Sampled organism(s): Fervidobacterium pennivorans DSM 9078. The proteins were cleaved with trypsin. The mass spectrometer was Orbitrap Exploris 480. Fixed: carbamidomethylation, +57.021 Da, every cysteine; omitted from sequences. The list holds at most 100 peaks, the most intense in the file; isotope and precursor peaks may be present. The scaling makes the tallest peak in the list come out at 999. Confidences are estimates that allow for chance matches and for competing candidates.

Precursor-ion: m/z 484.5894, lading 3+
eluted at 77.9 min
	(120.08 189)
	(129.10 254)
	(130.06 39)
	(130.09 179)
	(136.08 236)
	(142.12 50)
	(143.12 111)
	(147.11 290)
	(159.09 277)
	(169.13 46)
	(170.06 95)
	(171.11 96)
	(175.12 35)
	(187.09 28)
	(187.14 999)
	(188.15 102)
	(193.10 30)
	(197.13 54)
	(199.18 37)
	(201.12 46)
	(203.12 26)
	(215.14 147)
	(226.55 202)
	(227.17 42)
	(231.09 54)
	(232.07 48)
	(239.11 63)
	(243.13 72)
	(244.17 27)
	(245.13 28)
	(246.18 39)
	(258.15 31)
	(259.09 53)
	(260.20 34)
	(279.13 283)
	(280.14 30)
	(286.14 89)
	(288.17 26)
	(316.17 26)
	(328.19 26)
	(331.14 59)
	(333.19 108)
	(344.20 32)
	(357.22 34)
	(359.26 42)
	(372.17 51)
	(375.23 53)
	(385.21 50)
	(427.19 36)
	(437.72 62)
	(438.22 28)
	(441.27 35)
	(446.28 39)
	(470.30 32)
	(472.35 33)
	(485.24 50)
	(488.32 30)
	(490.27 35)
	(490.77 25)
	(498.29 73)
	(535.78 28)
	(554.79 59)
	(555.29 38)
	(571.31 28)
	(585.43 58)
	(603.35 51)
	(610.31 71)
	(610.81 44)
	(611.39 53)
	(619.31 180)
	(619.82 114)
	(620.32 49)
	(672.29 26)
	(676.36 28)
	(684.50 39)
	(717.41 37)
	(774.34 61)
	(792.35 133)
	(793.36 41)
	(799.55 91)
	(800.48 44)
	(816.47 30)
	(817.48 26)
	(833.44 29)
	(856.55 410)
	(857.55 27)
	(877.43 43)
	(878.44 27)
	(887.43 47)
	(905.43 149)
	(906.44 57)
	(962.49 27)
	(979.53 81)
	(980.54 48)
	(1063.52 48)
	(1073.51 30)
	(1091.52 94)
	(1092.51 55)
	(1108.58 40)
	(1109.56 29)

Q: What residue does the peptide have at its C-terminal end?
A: Lysine, written K.

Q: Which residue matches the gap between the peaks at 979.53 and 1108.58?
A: The observed gap, 129.05, agrees with the residue mass of glutamate (E), 129.04.

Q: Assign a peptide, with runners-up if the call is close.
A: TIEEYVRDIWK (very high)

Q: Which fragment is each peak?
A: 129.10 (y1-18) | 130.09 (y1-17) | 136.08 (imm. Y) | 147.11 (y1) | 159.09 (imm. W) | 187.14 (a2) | 188.15 (a2 iso1) | 197.13 (b2-18) | 215.14 (b2) | 316.17 (y2-17) | 333.19 (y2) | 437.72 (b7-17(2+)) | 438.22 (b7-17(2+) iso1) | 446.28 (y3) | 490.27 (y7(2+)) | 490.77 (y7(2+) iso1) | 554.79 (y8(2+)) | 555.29 (y8(2+) iso1) | 610.31 (y9-18(2+)) | 610.81 (y9-17(2+)) | 619.31 (y9(2+)) | 619.82 (y9(2+) iso1) | 620.32 (y9(2+) iso2) | 717.41 (y5) | 816.47 (y6) | 817.48 (y6 iso1) | 979.53 (y7) | 980.54 (y7 iso1) | 1108.58 (y8)
Probably mixed in: IGDVLLLVK (2+, m/z 485.32): 171.11 (b2) | 246.18 (y2) | 286.14 (b3) | 385.21 (b4) | 472.35 (y4) | 498.29 (b5) | 585.43 (y5) | 684.50 (y6) | 856.55 (y8)